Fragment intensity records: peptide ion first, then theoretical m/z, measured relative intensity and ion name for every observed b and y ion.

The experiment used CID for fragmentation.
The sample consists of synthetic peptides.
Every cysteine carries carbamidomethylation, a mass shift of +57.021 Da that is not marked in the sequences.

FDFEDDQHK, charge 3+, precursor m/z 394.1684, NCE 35
142.589(0.1) y2++
147.113(1.2) y1+
206.619(2.5) y3++
263.103(16.3) b2+
264.132(11.8) y4++
284.172(0.7) y2+
321.646(4.8) y5++
386.167(3.4) y6++
410.171(0.8) b3+
412.230(1.2) y3+
459.701(100.0) y7++
517.215(43.3) y8++
517.696(32.3) b8++
527.257(1.7) y4+
539.214(1.1) b4+
642.284(4.9) y5+
654.241(1.8) b5+
769.268(0.9) b6+
771.327(2.0) y6+
897.326(0.1) b7+

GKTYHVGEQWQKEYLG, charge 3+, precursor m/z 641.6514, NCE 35
186.124(1.1) b2+
189.123(1.3) y2+
287.171(0.9) b3+
294.150(1.3) b5++
305.166(0.2) y5++
343.685(4.4) b6++
352.187(1.3) y3+
369.195(2.6) y6++
372.195(1.4) b7++
436.717(3.6) b8++
450.235(2.1) b4+
462.235(4.2) y7++
481.229(2.2) y4+
500.746(14.9) b9++
526.264(2.3) y8++
587.294(8.6) b5+
590.785(11.7) y9++
593.786(20.0) b10++
609.324(17.3) y5+
657.815(34.9) b11++
668.830(2.2) y11++
686.362(4.8) b6+
721.862(5.6) b12++
737.360(13.2) y12++
737.383(13.2) y6+
743.383(1.3) b7+
786.384(10.0) b13++
818.891(4.7) y13++
867.915(100.0) b14++
869.415(28.7) y14++
872.426(3.2) b8+
923.462(7.8) y7+
924.457(18.3) b15++
933.463(0.3) y15++
1000.485(3.7) b9+
1051.521(1.4) y8+
1180.563(0.2) y9+
1186.564(1.0) b10+
1237.585(2.1) y10+
1314.623(0.3) b11+
1336.653(0.4) y11+
1473.712(0.1) y12+

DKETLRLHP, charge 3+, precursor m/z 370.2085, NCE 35
116.071(17.6) y1+
127.068(0.1) y2++
187.090(0.5) b3++
244.129(1.6) b2+
253.130(0.7) y2+
261.661(0.5) y4++
294.155(0.5) b5++
318.203(1.2) y5++
368.727(0.1) y6++
372.206(0.1) b6++
373.172(0.3) b3+
428.748(1.5) b7++
433.248(20.0) y7++
474.219(5.7) b4+
497.277(100.0) b8++
497.296(100.0) y8++
522.315(0.4) y4+
587.304(0.1) b5+
635.399(0.2) y5+
736.446(0.2) y6+
743.405(0.8) b6+
856.489(0.3) b7+
865.489(0.1) y7+

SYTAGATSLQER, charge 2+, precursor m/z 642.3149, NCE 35
251.103(11.3) b2+
304.162(11.9) y2+
352.150(18.3) b3+
367.196(0.3) y6++
423.187(8.8) b4+
431.225(1.6) y8++
432.220(32.8) y3+
466.743(1.7) y9++
480.209(6.9) b5+
517.267(67.4) y10++
545.304(28.0) y4+
551.246(24.7) b6+
632.336(60.5) y5+
652.294(5.6) b7+
733.384(100.0) y6+
739.326(7.2) b8+
804.421(30.2) y7+
852.410(7.6) b9+
861.442(92.4) y8+
932.480(41.5) y9+
980.468(8.7) b10+
1033.527(27.3) y10+
1109.511(5.2) b11+

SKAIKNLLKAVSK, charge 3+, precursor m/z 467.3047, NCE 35
147.113(4.4) y1+
167.110(0.1) y3++
216.134(12.8) b2+
234.145(6.3) y2+
266.676(1.2) y5++
287.171(3.3) b3+
321.700(2.3) b6++
323.218(2.0) y6++
333.213(2.6) y3+
378.242(3.4) b7++
379.760(3.5) y7++
400.255(8.2) b4+
404.250(10.3) y4+
434.784(3.2) b8++
436.782(8.6) y8++
498.832(3.6) b9++
500.829(19.9) y9++
528.350(5.5) b5+
532.345(17.2) y5+
534.350(5.8) b10++
557.371(17.4) y10++
583.885(18.7) b11++
592.890(100.0) y11++
627.401(27.3) b12++
642.393(3.0) b6+
645.429(8.1) y6+
656.937(2.4) y12++
755.477(3.0) b7+
758.513(3.9) y7+
868.561(3.9) b8+
872.556(6.5) y8+
996.656(0.2) b9+
1000.651(1.3) y9+
1067.693(0.1) b10+

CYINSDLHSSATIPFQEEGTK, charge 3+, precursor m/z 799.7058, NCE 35
248.160(0.1) y2+
282.137(0.3) y5++
305.182(0.5) y3+
324.101(4.0) b2+
346.167(0.4) y6++
419.701(0.4) y7++
434.225(1.0) y4+
437.185(3.8) b3+
468.227(24.0) y8++
502.219(1.5) b8++
524.769(2.2) y9++
545.735(1.4) b9++
551.228(1.0) b4+
563.267(2.4) y5+
575.293(1.0) y10++
589.251(1.3) b10++
610.812(1.7) y11++
624.769(2.4) b11++
638.260(1.0) b5+
654.328(1.2) y12++
675.293(21.1) b12++
691.326(3.4) y6+
697.844(1.6) y13++
731.835(19.2) b13++
753.287(4.6) b6+
766.373(1.7) y14++
780.362(3.4) b14++
822.915(7.8) y15++
838.394(4.2) y7+
866.371(2.4) b7+
880.429(1.6) y16++
917.925(2.3) b16++
923.945(1.9) y17++
935.447(100.0) y8+
980.966(12.0) y18++
1003.430(1.3) b8+
1037.508(17.3) y19++
1046.968(0.7) b18++
1048.531(4.3) y9+
1075.478(0.9) b19++
1090.462(1.6) b9+
1119.040(1.1) y20++
1149.579(3.6) y10+
1177.494(1.4) b10+
1220.616(1.3) y11+
1248.531(1.2) b11+
1307.648(0.8) y12+
1349.579(2.3) b12+
1394.680(0.6) y13+
1462.663(5.5) b13+

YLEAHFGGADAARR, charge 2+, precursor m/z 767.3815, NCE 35
277.155(5.1) b2+
331.220(1.5) y2+
387.204(0.8) y8++
402.257(1.2) y3+
406.197(4.4) b3+
438.206(1.4) b8++
460.738(5.1) y9++
473.294(67.6) y4+
477.234(3.5) b4+
529.268(14.0) y10++
531.238(0.1) b10++
564.786(96.9) y11++
566.757(1.4) b11++
588.321(5.3) y5+
602.275(1.4) b12++
614.293(23.4) b5+
629.308(14.6) y12++
659.358(1.8) y6+
680.326(6.7) b13++
685.850(5.6) y13++
716.380(6.0) y7+
761.362(11.2) b6+
773.401(2.3) y8+
818.383(7.1) b7+
875.405(4.4) b8+
920.470(11.7) y9+
946.442(8.8) b9+
1057.529(3.8) y10+
1061.469(100.0) b10+
1128.566(1.1) y11+
1132.506(2.8) b11+
1203.543(3.5) b12+
1257.608(1.1) y12+
1359.644(30.1) b13+
1370.692(0.1) y13+

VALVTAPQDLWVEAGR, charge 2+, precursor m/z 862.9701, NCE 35
284.197(2.6) b3+
303.178(1.6) y3+
383.265(3.1) b4+
432.220(4.9) y4+
473.243(0.1) y8++
484.313(2.2) b5+
531.289(5.7) y5+
537.272(10.5) y9++
555.350(17.2) b6+
585.799(4.4) y10++
621.317(1.5) y11++
652.403(0.3) b7+
671.841(1.7) y12++
717.368(7.4) y6+
721.375(6.2) y13++
777.917(6.0) y14++
780.461(0.6) b8+
813.436(0.4) y15++
830.452(2.8) y7+
895.488(1.0) b9+
945.479(2.0) y8+
1008.572(2.4) b10+
1073.537(1.3) y9+
1170.590(100.0) y10+
1194.652(2.4) b11+
1241.627(20.6) y11+
1293.720(2.4) b12+
1342.675(25.6) y12+
1422.763(1.4) b13+
1441.743(2.5) y13+
1493.800(1.2) b14+
1550.821(0.3) b15+
1554.828(0.2) y14+
1625.865(0.1) y15+

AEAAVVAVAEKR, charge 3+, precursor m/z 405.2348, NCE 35
152.111(1.9) y2++
175.119(2.3) y1+
201.087(100.0) b2+
216.632(0.1) y3++
252.150(0.9) y4++
272.124(15.3) b3+
301.685(1.6) y5++
303.214(8.9) y2+
337.203(3.7) y6++
343.161(6.1) b4+
386.737(17.2) y7++
432.257(1.3) y3+
442.230(2.9) b5+
503.294(3.5) y4+
507.309(12.9) y10++
520.293(0.2) b11++
541.298(1.6) b6+
571.830(48.4) y11++
602.362(2.1) y5+
612.335(1.4) b7+
673.399(2.4) y6+
711.404(5.3) b8+
772.468(1.1) y7+
782.441(0.1) b9+
871.536(0.1) y8+
911.483(0.9) b10+
942.573(0.1) y9+

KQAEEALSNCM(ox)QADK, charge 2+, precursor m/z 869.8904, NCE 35
257.161(2.3) b2+
262.140(4.6) y2+
328.198(4.1) b3+
333.177(9.3) y3+
429.222(0.3) b8++
457.241(13.1) b4+
461.235(7.5) y4+
486.243(1.7) b9++
541.734(0.5) y9++
566.259(1.0) b10++
577.252(1.0) y10++
586.283(18.8) b5+
608.271(7.7) y5+
639.776(4.3) b11++
657.320(24.0) b6+
706.295(0.9) y12++
739.324(3.6) b13++
741.814(1.4) y13++
768.302(16.9) y6+
770.404(79.8) b7+
796.838(47.9) b14++
805.843(21.5) y14++
857.436(22.7) b8+
882.344(20.9) y7+
969.376(100.0) y8+
971.479(28.6) b9+
1082.460(35.4) y9+
1131.510(6.9) b10+
1153.498(41.0) y10+
1278.545(7.0) b11+
1282.540(24.9) y11+
1406.604(7.3) b12+
1411.583(10.0) y12+
1477.641(9.3) b13+
1482.620(32.2) y13+
1592.668(13.9) b14+
1610.678(6.3) y14+

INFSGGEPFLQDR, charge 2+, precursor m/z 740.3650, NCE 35
228.134(4.0) b2+
290.146(3.8) y2+
375.203(6.8) b3+
388.208(0.4) y6++
418.204(9.2) y3+
452.730(0.1) y7++
462.235(4.3) b4+
481.241(0.3) y8++
509.751(0.7) y9++
519.256(2.5) b5+
531.289(8.0) y4+
553.267(1.5) y10++
576.278(2.4) b6+
626.801(30.7) y11++
678.357(2.7) y5+
683.823(4.8) y12++
705.320(29.5) b7+
775.410(100.0) y6+
802.373(1.3) b8+
904.452(7.8) y7+
949.441(4.5) b9+
961.474(15.3) y8+
1018.495(33.0) y9+
1062.526(7.0) b10+
1105.527(31.3) y10+
1190.584(4.8) b11+
1252.596(17.2) y11+
1305.611(2.7) b12+
1366.639(0.3) y12+

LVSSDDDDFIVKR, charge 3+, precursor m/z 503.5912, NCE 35
175.119(0.3) y1+
213.160(9.4) b2+
258.187(0.2) y4++
300.192(0.6) b3+
303.214(0.1) y2+
331.721(1.0) y5++
387.224(0.1) b4+
389.235(1.2) y6++
402.282(0.6) y3+
446.748(0.6) y7++
515.366(0.3) y4+
561.775(1.0) y9++
605.291(3.1) y10++
617.278(0.1) b6+
648.807(100.0) y11++
662.435(0.5) y5+
667.827(0.1) b12++
698.341(3.3) y12++
732.305(0.2) b7+
777.462(0.3) y6+
847.332(0.1) b8+
892.489(0.2) y7+
994.400(0.1) b9+
1007.516(0.1) y8+
1206.552(0.1) b11+

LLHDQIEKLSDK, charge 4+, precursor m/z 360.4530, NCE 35
147.113(4.1) y1+
175.090(1.3) y3++
182.621(0.4) b3++
197.455(0.6) y5+++
227.175(2.1) b2+
231.632(2.0) y4++
240.134(10.3) b4++
240.469(10.3) y6+++
262.140(0.7) y2+
278.164(0.8) y7+++
295.679(2.9) y5++
304.164(1.4) b5++
320.850(0.9) y8+++
349.172(6.7) y3+
360.200(0.1) y6++
360.706(0.1) b6++
364.213(0.8) b9+++
364.234(0.8) b3+
393.224(0.3) b10+++
404.879(21.7) y10+++
416.742(8.4) y7++
425.227(1.0) b7++
431.566(5.2) b11+++
442.574(100.0) y11+++
462.256(3.8) y4+
479.261(1.9) b4+
480.772(5.3) y8++
489.274(0.9) b8++
538.285(6.3) y9++
545.816(0.3) b9++
589.332(0.7) b10++
590.351(5.2) y5+
606.815(1.5) y10++
607.320(3.7) b5+
719.393(0.6) y6+
720.404(0.4) b6+
832.477(0.2) y7+
849.446(1.1) b7+